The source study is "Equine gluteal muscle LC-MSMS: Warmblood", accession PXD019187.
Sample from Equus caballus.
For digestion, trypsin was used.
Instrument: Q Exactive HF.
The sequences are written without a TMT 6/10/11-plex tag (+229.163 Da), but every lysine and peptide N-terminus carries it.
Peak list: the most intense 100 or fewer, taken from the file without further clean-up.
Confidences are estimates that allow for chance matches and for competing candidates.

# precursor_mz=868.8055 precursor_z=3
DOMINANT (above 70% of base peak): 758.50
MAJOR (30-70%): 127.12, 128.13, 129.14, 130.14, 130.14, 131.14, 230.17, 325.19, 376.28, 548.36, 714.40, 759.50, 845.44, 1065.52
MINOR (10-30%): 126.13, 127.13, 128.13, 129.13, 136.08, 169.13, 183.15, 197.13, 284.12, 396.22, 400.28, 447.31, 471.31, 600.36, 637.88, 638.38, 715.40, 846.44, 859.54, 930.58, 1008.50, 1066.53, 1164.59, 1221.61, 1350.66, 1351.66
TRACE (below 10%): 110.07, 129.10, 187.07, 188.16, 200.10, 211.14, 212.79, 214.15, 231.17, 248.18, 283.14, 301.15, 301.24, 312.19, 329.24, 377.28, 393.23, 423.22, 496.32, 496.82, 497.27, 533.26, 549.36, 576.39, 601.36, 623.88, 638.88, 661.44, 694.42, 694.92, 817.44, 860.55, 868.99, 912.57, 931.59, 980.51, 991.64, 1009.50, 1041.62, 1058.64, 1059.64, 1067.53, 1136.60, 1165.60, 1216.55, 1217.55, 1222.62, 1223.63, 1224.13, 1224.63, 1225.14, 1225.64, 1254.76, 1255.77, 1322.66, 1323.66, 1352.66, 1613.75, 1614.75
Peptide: VAAENMYGVGEPVQATPITAK
Conf.: 99%
Molecular formula: C110[13C]8H192N26[15N]2O35S
Calculated mass: 2603.4035 Da
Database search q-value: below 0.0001
Protein: Titin (TTN, A0A5F5PKC5)
Position in protein: 14747-14767
Protein's organism: Equus caballus
Order not fixed by the main ion series: P12-V13
Explained peaks:
126.13  reporter ion
127.12  reporter ion
127.13  reporter ion
128.13  reporter ion
128.13  reporter ion
129.13  reporter ion
129.14  reporter ion
130.14  reporter ion
130.14  reporter ion
131.14  reporter ion
136.08  Y immonium
169.13  internal-PV-CO
183.15  internal-PI-CO
187.07  internal-GE
197.13  internal-PV
200.10  internal-QA
211.14  internal-PI
230.17  intact tag
231.17  intact tag M+1
283.14  internal-QAT-H2O
284.12  internal-GEP
301.15  internal-QAT
301.24  a1
312.19  internal-TPI
325.19  internal-PVQ
329.24  b1
376.28  y1
377.28  y1 M+1
396.22  internal-PVQA
400.28  b2
447.31  y2
471.31  b3
497.27  internal-PVQAT
548.36  y3
549.36  y3 M+1
600.36  b4
601.36  b4 M+1
661.44  y4
714.40  b5
715.40  b5 M+1
758.50  y5
759.50  y5 M+1
817.44  a6
845.44  b6
846.44  b6 M+1
859.54  y6
860.55  y6 M+1
912.57  y7-H2O
930.58  y7
931.59  y7 M+1
980.51  a7
1008.50  b7
1009.50  b7 M+1
1041.62  y8-NH3
1058.64  y8
1059.64  y8 M+1
1065.52  b8
1066.53  b8 M+1
1067.53  b8 M+2
1136.60  a9
1164.59  b9
1165.60  b9 M+1
1221.61  b10
1222.62  b10 M+1
1223.63  b10 M+2
1224.63  b10 M+3
1254.76  y10
1255.77  y10 M+1
1322.66  a11
1323.66  a11 M+1
1350.66  b11
1351.66  b11 M+1
1352.66  b11 M+2